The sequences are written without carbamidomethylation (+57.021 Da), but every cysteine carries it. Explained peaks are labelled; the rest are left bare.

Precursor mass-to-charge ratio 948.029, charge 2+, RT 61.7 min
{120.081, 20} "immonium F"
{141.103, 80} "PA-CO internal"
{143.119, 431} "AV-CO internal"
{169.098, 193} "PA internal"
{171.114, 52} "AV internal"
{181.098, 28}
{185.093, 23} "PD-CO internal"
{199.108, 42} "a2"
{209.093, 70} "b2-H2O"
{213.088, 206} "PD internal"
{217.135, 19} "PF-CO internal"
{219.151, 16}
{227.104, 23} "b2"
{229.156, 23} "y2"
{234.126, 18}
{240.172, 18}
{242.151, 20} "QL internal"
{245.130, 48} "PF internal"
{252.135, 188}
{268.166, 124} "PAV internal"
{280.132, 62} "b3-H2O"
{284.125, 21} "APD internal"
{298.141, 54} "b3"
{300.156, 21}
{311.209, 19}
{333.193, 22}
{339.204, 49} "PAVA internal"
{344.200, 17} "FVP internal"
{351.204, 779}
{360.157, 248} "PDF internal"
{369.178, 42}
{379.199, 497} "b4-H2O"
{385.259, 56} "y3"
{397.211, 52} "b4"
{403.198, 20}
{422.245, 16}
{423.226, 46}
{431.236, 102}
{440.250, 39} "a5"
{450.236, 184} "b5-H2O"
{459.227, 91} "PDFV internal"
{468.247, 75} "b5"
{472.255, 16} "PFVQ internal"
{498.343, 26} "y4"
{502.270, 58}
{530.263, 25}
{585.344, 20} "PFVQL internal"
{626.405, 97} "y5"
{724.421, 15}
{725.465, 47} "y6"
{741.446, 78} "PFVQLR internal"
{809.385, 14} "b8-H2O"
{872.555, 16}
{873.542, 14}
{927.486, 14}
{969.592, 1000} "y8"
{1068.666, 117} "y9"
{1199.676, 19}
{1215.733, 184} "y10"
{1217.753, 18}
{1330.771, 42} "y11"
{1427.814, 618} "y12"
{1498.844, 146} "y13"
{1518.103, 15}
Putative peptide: EPAVAPDFVPFVQLRPL (99%)
PTMs: none
Calculated monoisotopic mass: 1894.0353 Da
Matched intensity: 77%
Bonds covered: 13 of 16
Source protein: Uncharacterized protein KIAA2013 (KIAA2013, Q8IYS2)
Organism: Homo sapiens
Precursor neutral mass: 1894.043 Da
Residues the ladder does not order: E1-P2, P10-F11, P16-L17

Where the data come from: Source organism: Homo sapiens. Fragmentation mode: HCD.